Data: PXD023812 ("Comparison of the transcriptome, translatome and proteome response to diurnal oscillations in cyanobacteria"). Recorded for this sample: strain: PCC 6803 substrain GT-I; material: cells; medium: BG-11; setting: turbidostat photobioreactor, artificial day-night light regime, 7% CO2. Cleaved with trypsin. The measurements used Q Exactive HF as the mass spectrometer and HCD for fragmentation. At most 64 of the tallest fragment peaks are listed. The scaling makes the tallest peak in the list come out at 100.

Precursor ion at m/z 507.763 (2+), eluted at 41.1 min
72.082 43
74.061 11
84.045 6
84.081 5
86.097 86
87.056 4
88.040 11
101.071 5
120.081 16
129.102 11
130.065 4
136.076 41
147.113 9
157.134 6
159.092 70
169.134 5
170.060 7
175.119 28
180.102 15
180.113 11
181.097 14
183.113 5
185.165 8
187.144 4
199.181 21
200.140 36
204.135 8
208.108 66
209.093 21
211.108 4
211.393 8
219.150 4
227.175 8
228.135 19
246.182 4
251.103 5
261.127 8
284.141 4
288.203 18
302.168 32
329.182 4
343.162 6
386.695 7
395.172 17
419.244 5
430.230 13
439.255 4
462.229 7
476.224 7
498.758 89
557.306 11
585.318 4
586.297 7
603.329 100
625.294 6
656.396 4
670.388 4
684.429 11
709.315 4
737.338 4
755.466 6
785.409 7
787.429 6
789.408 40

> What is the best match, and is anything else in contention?
QPWPSMIR, 99%

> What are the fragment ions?
84.045 = immonium Q-NH3 | 86.097 = immonium L/I | 101.071 = a1 | 159.092 = immonium W | 175.119 = y1 | 208.108 = b2-H2O | 209.093 = b2-NH3 | 284.141 = PW internal | 288.203 = y2 | 302.168 = y5(2+) | 386.695 = y6-NH3(2+) | 395.172 = b3-NH3 | 419.244 = y3 | 498.758 = prec-H2O(2+) | 585.318 = y5-H2O | 586.297 = y5-NH3 | 603.329 = y5 | 709.315 = b6-H2O | 789.408 = y6

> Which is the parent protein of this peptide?
Acetyl-coenzyme A synthetase (acsA, Q55404), residues 473 to 480.

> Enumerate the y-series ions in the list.
y1, y2, y3, y5 and y6.

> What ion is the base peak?
The signal at m/z 603.329 corresponds to y5, namely the last 5 residues (PSMIR), charge 1+.